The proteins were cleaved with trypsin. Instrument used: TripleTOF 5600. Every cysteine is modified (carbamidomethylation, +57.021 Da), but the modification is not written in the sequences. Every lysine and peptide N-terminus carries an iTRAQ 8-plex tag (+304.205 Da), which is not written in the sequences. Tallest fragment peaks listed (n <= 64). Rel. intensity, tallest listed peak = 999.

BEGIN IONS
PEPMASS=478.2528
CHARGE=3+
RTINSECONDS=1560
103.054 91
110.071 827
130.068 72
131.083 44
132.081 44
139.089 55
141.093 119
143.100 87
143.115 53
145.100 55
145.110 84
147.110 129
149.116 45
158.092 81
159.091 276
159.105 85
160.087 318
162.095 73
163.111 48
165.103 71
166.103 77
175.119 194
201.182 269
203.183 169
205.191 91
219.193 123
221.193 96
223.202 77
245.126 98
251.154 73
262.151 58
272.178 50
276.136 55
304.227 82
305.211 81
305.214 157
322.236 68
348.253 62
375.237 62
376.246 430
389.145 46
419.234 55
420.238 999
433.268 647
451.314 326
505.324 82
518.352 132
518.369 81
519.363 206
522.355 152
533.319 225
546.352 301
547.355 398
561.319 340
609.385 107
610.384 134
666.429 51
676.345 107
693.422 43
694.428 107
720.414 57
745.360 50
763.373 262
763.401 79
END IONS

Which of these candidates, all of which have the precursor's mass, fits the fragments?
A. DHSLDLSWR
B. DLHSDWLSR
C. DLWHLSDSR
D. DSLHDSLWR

Candidate B, DLHSDWLSR. b and y ions matched in the spectrum: 4 for A, 8 for B, 4 for C and 4 for D.

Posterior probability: 99%
Assigned peaks: 110.071 immonium H | 158.092 y1-NH3 | 159.091 immonium W | 175.119 y1 | 245.126 y2-NH3 | 262.151 y2 | 305.214 cleaved tag | 375.237 y3 | 389.145 internal SDW | 420.238 b1 | 505.324 a2 | 533.319 b2 | 561.319 y4 | 676.345 y5 | 745.360 y6-H2O | 763.373 y6